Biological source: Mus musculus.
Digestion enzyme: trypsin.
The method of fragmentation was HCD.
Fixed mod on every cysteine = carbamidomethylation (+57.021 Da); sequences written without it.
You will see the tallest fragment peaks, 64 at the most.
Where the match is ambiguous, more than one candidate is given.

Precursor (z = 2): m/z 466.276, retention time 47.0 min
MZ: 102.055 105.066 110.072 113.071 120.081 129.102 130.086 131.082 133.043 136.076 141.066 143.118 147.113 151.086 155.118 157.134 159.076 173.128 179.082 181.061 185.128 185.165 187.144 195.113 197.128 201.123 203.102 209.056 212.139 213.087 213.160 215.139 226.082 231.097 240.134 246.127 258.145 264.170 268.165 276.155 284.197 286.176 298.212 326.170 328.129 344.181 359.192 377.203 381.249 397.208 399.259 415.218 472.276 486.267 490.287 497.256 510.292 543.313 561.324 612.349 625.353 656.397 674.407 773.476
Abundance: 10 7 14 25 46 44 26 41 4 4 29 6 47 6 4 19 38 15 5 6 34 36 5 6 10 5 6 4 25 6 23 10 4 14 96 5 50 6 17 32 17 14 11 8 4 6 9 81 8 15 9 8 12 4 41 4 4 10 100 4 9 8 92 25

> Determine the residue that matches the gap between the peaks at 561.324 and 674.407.
The difference is 113.083, which corresponds to leucine or isoleucine (L/I), residue mass 113.084.

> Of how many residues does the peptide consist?
Length: 9 residues.

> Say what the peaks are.
147.113 [y1+ +K] | 276.155 [y2+ +E] | 377.203 [y3+ +T] | 490.287 [y4+ +L] | 561.324 [y5+ +A] | 674.407 [y6+ +L] | 773.476 [y7+ +V] | 159.076 [b2+ +GT] | 258.145 [b3+ +V] | 656.397 [b7+] | 129.102 [y1-H2O+] | 130.086 [y1-NH3+] | 359.192 [y3-H2O+] | 472.276 [y4-H2O+] | 543.313 [y5-H2O+] | 141.066 [b2-H2O+] | 240.134 [b3-H2O+] | 131.082 [a2+] | 157.134 [int(LA-CO)] | 173.128 [int(TV-CO)] | 185.128 [int(LA)] | 185.165 [int(VL-CO)] | 187.144 [int(LT-CO)] | 197.128 [int(LT-H2O)] | 201.123 [int(TV)] | 203.102 [int(TE-CO)] | 213.087 [int(TE-H2O)] | 213.160 [int(VL)] | 215.139 [int(LT)] | 231.097 [int(TE)] | 268.165 [int(ALT-H2O)] | 284.197 [int(VLA)] | 286.176 [int(ALT)] | 298.212 [int(LAL)] | 326.170 [int(LTE-H2O)] | 344.181 [int(LTE)] | 399.259 [int(LALT)] | 415.218 [int(ALTE)] | 102.055 [immonium E]

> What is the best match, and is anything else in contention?
GTVLALTEK (confidence 99%)

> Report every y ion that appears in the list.
y1, y2, y3, y4, y5, y6 and y7.

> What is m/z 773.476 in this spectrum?
Ion y7+ is the peak at m/z 773.476: the last 7 residues (VLALTEK), charge 1+.

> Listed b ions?
b2, b3 and b7.